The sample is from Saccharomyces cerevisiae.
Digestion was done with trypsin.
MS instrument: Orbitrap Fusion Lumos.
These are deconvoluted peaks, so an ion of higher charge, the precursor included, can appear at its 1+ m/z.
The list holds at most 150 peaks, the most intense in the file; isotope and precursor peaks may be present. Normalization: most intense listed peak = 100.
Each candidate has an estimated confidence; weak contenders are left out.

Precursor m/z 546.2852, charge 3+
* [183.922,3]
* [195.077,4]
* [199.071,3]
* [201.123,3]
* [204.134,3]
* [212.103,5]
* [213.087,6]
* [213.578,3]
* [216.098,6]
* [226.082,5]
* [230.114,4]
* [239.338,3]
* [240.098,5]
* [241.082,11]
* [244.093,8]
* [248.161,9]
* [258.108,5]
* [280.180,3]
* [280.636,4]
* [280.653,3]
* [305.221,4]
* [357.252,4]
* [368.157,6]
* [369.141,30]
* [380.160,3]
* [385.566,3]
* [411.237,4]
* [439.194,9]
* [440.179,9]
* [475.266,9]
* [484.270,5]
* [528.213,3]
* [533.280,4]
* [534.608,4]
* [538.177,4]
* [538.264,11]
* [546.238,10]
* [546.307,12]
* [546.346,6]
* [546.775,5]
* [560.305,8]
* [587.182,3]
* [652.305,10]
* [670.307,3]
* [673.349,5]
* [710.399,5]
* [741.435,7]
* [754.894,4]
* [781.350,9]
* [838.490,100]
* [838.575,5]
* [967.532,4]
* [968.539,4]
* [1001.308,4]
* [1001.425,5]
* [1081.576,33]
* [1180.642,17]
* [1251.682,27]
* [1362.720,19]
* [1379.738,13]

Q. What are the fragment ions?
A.
357.252,y3 +PLK
741.435,y6 +NNR
838.490,y7 +P
967.532,y8 +E
484.270,y8++
1081.576,y9 +N
1180.642,y10 +V
1251.682,y11 +A
1379.738,y12 +Q
754.894,y13++ +E
258.108,b2 +QE
411.237,y7-NH3++
475.266,y8-H2O++
1362.720,y12-NH3
240.098,b2-H2O
241.082,b2-NH3
368.157,b3-H2O
369.141,b3-NH3
439.194,b4-H2O
440.179,b4-NH3
538.264,b5-H2O
652.305,b6-H2O
781.350,b7-H2O
230.114,a2
212.103,int PN
216.098,int NE-CO
226.082,int NE-H2O
244.093,int NE
968.539,y8 M+1

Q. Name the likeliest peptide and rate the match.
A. QEQAVNEPNNRPLK - 99%